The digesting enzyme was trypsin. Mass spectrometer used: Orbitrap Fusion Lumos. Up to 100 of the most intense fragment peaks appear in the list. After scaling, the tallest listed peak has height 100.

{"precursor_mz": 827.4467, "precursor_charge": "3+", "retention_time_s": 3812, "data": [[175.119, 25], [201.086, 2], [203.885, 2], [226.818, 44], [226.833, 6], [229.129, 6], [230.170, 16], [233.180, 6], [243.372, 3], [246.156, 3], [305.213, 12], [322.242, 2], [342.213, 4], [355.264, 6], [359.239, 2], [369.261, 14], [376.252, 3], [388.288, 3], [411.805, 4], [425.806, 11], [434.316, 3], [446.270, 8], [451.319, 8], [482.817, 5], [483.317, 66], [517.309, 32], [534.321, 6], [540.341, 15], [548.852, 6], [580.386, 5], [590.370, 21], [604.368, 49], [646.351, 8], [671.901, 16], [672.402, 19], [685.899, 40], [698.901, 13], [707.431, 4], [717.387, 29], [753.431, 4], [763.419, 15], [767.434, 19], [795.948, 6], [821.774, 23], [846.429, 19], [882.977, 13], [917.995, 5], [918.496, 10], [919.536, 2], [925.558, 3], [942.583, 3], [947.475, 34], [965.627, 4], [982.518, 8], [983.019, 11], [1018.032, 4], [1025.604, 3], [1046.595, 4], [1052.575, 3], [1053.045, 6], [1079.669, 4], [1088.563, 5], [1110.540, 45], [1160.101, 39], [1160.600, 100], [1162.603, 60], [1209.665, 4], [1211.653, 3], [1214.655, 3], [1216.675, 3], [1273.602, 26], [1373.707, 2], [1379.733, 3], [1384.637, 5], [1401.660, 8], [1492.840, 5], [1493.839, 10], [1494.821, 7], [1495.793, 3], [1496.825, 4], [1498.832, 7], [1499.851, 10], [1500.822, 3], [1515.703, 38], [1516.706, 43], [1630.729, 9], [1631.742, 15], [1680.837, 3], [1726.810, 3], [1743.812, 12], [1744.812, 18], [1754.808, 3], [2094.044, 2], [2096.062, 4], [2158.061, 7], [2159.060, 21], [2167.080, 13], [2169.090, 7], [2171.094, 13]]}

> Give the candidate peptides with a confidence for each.
[TMTpro]-K[TMTpro]LDNQYYTEAEASLAR
Confidence in the match: near certain, 99%

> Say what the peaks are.
175.12,y1
201.09,int(EA)
229.13,y2-17
246.16,y2
305.21,tag ion
342.21,y3-17
359.24,y3
369.26,b1(2+)
425.81,b2(2+)
446.27,y4
483.32,b3(2+)
517.31,y5
540.34,b4(2+)
604.37,b5(2+)
646.35,y6
685.90,b6(2+)
717.39,y7
767.43,b7(2+)
821.77,prec-17(3+)
846.43,y8
918.00,b10(2+)
947.48,y9
965.63,b3
982.52,b11(2+)
983.02,b11(2+)+i
1018.03,b12(2+)
1053.05,b13-17(2+)
1079.67,b4
1110.54,y10
1273.60,y11
1384.64,y12-17
1401.66,y12
1515.70,y13
1516.71,y13+i
1630.73,y14
1631.74,y14+i
1743.81,y15
1744.81,y15+i

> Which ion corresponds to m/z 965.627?
m/z 965.627 is labelled b3, which refers to the first 3 residues (KLD), charge 1+.

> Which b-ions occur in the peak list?
b1, b2, b3, b4, b5, b6, b7, b10, b11 and b12.